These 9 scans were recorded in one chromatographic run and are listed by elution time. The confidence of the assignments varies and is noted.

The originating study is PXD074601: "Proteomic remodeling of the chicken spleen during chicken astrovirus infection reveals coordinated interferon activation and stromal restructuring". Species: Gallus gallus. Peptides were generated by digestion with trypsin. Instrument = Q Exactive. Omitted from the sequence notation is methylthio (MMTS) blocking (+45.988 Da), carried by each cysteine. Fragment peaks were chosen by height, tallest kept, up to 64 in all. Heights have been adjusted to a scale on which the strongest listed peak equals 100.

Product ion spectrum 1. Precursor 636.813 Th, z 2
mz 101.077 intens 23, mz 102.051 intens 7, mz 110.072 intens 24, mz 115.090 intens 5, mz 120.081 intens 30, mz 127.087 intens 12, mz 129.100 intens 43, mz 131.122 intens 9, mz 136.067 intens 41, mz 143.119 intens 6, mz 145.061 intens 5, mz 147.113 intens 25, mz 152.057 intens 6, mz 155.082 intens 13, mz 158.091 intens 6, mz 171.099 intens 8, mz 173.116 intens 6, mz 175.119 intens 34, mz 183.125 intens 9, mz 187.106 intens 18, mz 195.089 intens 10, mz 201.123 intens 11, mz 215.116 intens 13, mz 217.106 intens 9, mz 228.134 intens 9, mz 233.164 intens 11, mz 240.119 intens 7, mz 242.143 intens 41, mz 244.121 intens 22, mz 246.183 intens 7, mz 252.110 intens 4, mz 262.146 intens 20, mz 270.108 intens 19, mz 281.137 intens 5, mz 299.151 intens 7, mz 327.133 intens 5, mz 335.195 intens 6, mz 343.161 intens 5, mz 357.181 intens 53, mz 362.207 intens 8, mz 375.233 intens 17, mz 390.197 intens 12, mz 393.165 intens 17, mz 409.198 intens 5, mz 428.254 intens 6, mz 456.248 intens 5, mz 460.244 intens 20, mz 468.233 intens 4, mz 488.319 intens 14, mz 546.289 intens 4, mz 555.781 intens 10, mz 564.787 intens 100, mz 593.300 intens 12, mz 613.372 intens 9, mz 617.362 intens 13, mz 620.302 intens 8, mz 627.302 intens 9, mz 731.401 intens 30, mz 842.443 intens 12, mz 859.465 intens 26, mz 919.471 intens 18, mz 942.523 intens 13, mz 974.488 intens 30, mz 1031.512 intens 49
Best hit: SGPGDQNELLSR (high)
Peak assignments:
ion	m/z
b2	145.061
y1-NH3	158.091
y1	175.119
internal PGD	270.108
internal GPGD	327.133
y3	375.233
y4	488.319
y10-H2O^2	555.781
y10^2	564.787
y11^2	593.300
y5	617.362
y6	731.401
y7-NH3	842.443
y7	859.465
y8	974.488
y9	1031.512

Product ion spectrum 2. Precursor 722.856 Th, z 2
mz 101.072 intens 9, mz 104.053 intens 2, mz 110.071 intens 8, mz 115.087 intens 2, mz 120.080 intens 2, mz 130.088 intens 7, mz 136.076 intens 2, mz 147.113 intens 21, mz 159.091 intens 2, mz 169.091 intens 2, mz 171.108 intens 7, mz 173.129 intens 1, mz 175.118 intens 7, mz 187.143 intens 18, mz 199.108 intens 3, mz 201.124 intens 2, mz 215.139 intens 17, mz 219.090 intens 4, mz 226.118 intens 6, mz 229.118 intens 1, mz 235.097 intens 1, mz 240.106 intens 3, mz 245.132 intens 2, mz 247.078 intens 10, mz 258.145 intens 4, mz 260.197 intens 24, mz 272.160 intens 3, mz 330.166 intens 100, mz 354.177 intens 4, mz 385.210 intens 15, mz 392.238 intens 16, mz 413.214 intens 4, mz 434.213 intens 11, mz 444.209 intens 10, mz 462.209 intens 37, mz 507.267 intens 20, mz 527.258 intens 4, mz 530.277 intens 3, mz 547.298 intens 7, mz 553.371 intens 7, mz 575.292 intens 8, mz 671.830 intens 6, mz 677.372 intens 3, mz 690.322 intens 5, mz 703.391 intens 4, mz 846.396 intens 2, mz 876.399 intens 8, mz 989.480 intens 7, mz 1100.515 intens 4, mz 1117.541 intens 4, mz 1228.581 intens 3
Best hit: TPQQLWYNHEK at M+1 (high)
Peak assignments:
ion	m/z
imm(Q)	101.072
imm(H)	110.071
y1-NH3	130.088
imm(Y)	136.076
y1	147.113
imm(W)	159.091
b2	199.108
y2-H2O	258.145
internal PQQ	354.177
y3	413.214
y4	527.258
y10^2	671.830
y5	690.322
y6	876.399
y7	989.480
y8-NH3	1100.515
y8	1117.541
y9-NH3	1228.581

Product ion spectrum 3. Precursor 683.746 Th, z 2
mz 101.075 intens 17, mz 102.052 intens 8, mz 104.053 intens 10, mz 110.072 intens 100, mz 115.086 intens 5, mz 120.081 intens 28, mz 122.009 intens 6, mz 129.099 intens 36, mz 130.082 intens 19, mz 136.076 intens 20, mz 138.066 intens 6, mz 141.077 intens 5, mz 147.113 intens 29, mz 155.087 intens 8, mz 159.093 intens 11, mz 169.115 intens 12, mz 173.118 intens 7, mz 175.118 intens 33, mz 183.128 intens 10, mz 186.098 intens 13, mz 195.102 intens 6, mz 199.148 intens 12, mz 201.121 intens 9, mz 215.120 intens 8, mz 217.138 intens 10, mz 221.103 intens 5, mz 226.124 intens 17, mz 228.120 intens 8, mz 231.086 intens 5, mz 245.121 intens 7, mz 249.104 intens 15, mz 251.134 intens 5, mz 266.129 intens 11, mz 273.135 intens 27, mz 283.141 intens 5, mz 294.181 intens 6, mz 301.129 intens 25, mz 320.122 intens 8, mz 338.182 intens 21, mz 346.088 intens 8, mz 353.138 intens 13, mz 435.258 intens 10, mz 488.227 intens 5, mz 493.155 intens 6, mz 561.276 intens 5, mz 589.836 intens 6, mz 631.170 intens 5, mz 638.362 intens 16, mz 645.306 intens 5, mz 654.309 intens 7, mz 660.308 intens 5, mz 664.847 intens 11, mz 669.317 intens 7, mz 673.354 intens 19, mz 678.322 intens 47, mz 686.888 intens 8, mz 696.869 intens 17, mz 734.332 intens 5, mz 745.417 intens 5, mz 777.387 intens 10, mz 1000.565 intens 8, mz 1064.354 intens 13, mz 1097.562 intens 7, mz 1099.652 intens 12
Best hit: HYGQFTCEGCK at M+2 (very low)
Peak assignments:
ion	m/z
imm(H)	110.072
imm(F)	120.081
imm(Y)	136.076
y1	147.113
a2	273.135
b2	301.129
y3	353.138
y5	631.170
b6	734.332
y9	1064.354

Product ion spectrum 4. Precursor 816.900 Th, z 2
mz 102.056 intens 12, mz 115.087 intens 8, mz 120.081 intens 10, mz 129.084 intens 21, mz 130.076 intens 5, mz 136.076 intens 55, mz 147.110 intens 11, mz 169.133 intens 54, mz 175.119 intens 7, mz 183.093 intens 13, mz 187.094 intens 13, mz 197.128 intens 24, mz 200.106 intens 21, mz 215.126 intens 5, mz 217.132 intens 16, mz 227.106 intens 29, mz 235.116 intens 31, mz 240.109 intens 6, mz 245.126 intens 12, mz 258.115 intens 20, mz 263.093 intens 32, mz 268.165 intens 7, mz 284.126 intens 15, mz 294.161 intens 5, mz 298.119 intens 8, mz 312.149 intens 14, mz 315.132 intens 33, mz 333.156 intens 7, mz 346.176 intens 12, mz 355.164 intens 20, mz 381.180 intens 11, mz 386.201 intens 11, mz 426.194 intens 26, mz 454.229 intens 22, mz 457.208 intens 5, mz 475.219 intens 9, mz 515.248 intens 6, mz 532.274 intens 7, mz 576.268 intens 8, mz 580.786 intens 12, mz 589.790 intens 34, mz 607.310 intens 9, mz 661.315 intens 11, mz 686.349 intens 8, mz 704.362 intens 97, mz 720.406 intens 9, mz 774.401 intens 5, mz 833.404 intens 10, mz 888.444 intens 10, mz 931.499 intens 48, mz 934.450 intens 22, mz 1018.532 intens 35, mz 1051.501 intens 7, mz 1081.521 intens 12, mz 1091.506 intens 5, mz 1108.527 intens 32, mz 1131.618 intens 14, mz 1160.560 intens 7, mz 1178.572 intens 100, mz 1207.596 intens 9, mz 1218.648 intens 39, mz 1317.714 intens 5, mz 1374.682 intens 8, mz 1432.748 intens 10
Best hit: AGEPVPFTEPPESFK at M+1 (high)
Peak assignments:
ion	m/z
imm(E)	102.056
imm(F)	120.081
internal GEP	284.126
internal PFT	346.176
b4	355.164
b5	454.229
internal PFTE	475.219
y10-H2O^2	580.786
y10^2	589.790
y5	607.310
y6-H2O	686.349
y6	704.362
y7	833.404
y8	934.450
y9	1081.521
y10-H2O	1160.560
y10	1178.572
y12	1374.682

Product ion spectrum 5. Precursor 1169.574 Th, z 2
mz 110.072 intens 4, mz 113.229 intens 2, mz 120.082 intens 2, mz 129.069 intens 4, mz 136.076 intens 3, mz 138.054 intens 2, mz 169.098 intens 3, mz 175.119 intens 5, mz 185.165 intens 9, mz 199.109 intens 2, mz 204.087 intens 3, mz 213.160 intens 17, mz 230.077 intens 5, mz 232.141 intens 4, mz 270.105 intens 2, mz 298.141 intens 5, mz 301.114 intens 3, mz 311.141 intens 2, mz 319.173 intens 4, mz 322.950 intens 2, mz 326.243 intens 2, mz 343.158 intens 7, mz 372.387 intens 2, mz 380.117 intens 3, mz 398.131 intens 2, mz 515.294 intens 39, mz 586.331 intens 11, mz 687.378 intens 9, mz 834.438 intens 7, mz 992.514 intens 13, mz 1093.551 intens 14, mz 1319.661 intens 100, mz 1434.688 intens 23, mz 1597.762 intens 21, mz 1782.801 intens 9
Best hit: VLLNDGGAYDPETGTFTAPVSGR at M+1 (high)
Peak assignments:
ion	m/z
imm(F)	120.082
imm(Y)	136.076
internal AP	169.098
y1	175.119
a2	185.165
b2	213.160
internal ND	230.077
y2	232.141
internal DGGA	301.114
y3	319.173
b3	326.243
y5	515.294
y6	586.331
y7	687.378
y8	834.438
y10	992.514
y11	1093.551
y13	1319.661
y14	1434.688
y15	1597.762

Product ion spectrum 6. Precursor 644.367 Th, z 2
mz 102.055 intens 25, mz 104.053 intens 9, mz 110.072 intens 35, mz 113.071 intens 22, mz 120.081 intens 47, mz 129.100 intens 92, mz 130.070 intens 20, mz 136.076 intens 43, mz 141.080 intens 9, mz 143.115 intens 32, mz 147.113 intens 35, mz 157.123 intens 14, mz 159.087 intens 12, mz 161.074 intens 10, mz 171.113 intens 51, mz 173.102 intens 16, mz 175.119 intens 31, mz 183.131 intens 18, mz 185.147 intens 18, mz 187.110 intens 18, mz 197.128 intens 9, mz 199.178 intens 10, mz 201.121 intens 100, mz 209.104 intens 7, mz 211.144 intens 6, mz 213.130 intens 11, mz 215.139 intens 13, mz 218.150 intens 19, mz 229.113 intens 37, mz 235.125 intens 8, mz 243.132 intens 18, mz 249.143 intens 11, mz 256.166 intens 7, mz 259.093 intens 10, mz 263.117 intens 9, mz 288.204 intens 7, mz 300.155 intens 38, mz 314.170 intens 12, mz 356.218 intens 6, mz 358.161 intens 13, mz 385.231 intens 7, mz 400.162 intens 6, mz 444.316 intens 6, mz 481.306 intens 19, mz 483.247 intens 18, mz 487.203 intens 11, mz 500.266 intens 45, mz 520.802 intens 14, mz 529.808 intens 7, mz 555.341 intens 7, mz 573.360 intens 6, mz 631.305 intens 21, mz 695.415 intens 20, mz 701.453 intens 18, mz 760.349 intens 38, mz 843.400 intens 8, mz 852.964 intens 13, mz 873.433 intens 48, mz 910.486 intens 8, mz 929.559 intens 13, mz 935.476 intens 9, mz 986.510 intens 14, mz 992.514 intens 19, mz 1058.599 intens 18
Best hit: DLEEVKELLAK at M+1 (high)
Peak assignments:
ion	m/z
imm(E)	102.055
y1	147.113
a2	201.121
y2	218.150
internal ELL	356.218
b3	358.161
y4	444.316
b4	487.203
y9-H2O^2	520.802
y9^2	529.808
y5	573.360
y6	701.453
b7	843.400
y8	929.559
y9	1058.599

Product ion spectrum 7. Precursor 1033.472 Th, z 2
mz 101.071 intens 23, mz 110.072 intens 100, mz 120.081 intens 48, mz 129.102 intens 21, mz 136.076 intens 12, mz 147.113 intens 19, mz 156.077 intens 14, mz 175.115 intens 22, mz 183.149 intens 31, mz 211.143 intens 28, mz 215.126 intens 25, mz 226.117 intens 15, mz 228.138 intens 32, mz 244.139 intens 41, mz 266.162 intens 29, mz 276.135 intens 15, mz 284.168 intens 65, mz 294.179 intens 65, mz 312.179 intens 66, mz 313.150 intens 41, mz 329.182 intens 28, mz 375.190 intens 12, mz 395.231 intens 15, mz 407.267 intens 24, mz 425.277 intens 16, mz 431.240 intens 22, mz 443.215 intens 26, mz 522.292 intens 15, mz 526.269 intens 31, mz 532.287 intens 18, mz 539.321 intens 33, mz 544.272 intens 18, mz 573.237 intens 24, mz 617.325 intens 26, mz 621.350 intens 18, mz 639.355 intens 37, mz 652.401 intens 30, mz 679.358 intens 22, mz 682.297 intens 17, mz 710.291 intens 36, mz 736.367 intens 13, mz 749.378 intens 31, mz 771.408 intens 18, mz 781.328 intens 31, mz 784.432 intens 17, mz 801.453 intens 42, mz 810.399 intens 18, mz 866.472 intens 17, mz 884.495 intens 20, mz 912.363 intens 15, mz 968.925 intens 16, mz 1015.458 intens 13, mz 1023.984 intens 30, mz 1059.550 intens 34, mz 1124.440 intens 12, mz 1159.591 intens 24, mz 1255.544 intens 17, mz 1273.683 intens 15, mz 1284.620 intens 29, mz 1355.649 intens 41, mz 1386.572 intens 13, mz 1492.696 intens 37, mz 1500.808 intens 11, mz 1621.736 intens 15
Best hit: PSQMEHAMETLMFTFHK at M+1 (high)
Peak assignments:
ion	m/z
imm(Q)	101.071
imm(H)	110.072
imm(F)	120.081
y1-H2O	129.102
y1	147.113
y2-H2O	266.162
y2	284.168
b3	313.150
y3	431.240
y4	532.287
b5	573.237
y5	679.358
a6	682.297
b6	710.291
b7	781.328
y6	810.399
b8	912.363
prec-H2O^2	1023.984
b10-H2O	1124.440
b11	1255.544
y10	1284.620
y11	1355.649
b12	1386.572
y12	1492.696
y13	1621.736

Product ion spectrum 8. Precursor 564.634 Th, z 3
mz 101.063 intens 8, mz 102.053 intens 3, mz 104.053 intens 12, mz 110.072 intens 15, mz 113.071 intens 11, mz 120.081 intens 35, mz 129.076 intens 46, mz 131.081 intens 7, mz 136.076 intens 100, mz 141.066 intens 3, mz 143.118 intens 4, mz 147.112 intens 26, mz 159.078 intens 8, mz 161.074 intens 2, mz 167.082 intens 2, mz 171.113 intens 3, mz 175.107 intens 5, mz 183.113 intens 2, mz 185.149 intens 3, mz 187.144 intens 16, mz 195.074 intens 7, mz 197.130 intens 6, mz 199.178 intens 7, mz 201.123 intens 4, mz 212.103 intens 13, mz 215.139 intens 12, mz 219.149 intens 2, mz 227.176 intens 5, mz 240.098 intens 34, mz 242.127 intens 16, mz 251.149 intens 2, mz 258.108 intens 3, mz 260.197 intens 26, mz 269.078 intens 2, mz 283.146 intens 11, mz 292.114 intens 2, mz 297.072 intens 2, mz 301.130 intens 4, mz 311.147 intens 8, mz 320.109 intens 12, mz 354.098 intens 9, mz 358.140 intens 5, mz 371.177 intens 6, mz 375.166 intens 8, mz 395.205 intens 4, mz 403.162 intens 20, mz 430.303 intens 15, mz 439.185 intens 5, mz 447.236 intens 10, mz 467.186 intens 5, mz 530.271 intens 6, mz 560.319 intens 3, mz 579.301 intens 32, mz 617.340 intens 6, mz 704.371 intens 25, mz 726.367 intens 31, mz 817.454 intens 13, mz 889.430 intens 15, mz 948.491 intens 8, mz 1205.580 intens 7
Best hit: GTTLIEQMLSGLHYK at M+1 (high)
Peak assignments:
ion	m/z
imm(E)	102.053
imm(M)	104.053
imm(H)	110.072
a2	131.081
imm(Y)	136.076
b2-H2O	141.066
y1	147.112
b2	159.078
internal SGLH	395.205
y3	447.236
y9-NH3^2	530.271
y4	560.319
y5	617.340
y6	704.371
b7-NH3	726.367
y7	817.454
y8	948.491
y10	1205.580

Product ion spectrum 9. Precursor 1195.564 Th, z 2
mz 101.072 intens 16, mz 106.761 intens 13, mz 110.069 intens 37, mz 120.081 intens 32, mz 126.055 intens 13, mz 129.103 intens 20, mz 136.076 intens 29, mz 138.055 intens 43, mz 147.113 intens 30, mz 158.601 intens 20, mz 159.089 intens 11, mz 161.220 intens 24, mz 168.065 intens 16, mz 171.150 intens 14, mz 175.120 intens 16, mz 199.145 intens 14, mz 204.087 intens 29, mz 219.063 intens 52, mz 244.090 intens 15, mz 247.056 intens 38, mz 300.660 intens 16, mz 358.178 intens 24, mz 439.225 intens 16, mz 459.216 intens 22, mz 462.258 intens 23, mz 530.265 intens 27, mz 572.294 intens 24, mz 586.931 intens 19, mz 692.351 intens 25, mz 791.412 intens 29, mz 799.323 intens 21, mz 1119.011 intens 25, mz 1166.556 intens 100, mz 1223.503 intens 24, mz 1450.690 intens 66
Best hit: CPPYTAFLGNLPYDVTEDSIK at M+1 (fairly high)
Peak assignments:
ion	m/z
imm(F)	120.081
y1-H2O	129.103
imm(Y)	136.076
y1	147.113
a2	219.063
b2	247.056
internal PPY	358.178
y4	462.258
y6	692.351
y7	791.412
y10	1166.556
y13	1450.690